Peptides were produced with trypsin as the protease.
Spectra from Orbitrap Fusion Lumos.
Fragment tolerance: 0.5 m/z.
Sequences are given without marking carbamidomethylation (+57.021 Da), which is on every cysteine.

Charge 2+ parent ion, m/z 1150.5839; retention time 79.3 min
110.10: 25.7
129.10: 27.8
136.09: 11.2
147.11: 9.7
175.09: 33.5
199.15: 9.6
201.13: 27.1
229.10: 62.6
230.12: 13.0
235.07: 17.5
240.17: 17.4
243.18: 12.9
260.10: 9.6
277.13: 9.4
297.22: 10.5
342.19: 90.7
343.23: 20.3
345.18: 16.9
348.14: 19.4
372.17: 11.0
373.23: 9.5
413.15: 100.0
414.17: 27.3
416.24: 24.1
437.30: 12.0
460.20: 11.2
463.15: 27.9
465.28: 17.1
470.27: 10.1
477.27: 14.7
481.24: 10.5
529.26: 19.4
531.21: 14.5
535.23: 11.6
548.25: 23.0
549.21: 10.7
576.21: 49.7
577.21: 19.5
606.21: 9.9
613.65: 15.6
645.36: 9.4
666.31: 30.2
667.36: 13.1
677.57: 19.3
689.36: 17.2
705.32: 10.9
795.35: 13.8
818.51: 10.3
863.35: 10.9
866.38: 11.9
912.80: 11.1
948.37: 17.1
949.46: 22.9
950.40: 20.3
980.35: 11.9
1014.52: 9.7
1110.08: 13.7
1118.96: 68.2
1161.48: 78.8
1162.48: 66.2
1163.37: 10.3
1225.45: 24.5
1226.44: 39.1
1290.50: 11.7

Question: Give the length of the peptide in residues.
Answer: 20 residues in total.

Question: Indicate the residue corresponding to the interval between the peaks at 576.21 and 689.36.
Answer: The gap is 113.15, which matches leucine or isoleucine (L/I), residue mass 113.08.

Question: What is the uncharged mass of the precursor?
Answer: Applying (m/z − 1.00728) × 2 yields 2299.153 Da.

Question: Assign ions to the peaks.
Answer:
y_1 +R 175.09
y_3 +AV 345.18
y_4 +A 416.24
y_5 +L 529.26
y_6 +H 666.31
y_7 +E 795.35
y_8 +A 866.38
y_11 +PDM[Oxidation] 1225.45
y_12²⁺ +K 677.57
b_2 +DL 229.10
b_3 +I 342.19
b_4 +A 413.15
b_5 +Y 576.21
b_6 +L 689.36
a_2 201.13
a_5 548.25
imm(H) 110.10
imm(Y) 136.09
b_4 iso1 414.17
b_5 iso1 577.21
y_6 iso1 667.36

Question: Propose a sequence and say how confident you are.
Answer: DLIAYLEEKPDM[Oxidation]AEHLAAVR [firm, 99%]

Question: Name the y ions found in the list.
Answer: y1, y3, y4, y5, y6, y7, y8, y11 and y12.

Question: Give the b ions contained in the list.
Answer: b2, b3, b4, b5 and b6.